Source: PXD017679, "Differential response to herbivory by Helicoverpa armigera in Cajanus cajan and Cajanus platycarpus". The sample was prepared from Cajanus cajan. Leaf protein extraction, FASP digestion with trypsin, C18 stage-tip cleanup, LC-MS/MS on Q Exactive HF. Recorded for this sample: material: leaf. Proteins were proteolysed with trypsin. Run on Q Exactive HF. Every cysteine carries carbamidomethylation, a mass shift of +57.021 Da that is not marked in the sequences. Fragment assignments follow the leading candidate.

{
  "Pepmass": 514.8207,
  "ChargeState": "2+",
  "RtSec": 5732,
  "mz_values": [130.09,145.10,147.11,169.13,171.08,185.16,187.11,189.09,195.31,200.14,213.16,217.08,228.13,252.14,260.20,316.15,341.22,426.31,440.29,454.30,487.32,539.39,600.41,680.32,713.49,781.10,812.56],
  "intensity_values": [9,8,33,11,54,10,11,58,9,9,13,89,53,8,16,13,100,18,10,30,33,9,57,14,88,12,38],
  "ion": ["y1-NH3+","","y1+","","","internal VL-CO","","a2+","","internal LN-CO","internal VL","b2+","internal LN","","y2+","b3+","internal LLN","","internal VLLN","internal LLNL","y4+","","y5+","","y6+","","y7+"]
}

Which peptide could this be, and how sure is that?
{"TDVLLNLLK": "99%"}

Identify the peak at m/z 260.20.
m/z 260.20 = y2+; the last 2 residues (LK), charge 1+.

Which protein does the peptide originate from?
Glucose-1-phosphate adenylyltransferase (KK1_007900, A0A151U798), residues 314 to 322.

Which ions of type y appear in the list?
y1, y2, y4, y5, y6 and y7.

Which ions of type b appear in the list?
b2 and b3.